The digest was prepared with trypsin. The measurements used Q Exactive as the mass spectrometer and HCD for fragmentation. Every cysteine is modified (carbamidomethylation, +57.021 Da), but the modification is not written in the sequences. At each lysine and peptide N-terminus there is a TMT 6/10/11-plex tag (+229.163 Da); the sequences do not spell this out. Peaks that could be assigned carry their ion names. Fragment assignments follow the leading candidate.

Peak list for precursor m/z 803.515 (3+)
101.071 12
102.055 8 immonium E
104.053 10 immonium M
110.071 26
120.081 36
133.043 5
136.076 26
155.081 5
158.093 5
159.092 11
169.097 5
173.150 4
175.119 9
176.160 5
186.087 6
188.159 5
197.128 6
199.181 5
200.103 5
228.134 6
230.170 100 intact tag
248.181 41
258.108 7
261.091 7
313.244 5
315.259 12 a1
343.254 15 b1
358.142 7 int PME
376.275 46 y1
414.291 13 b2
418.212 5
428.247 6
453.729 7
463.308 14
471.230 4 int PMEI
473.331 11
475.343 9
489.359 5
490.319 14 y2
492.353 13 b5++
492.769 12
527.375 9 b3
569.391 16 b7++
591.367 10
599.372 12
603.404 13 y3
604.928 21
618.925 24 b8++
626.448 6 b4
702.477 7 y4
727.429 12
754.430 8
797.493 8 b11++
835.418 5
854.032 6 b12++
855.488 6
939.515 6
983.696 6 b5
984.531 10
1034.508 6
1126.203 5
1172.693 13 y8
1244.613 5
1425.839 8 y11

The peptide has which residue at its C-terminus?
Lysine (K)

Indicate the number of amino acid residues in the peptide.
Length: 16 residues.

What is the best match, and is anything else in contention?
1. IAIVKPGVPMEIVLNK, probability 99%

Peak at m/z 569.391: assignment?
Assignment for m/z 569.391: b7++, i.e. the first 7 residues (IAIVKPG), charge 2+.

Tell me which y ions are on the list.
y1, y2, y3, y4, y8 and y11.

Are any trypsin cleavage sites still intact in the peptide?
Missed cleavages: none.

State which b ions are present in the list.
b1, b2, b3, b4, b5, b7, b8, b11 and b12.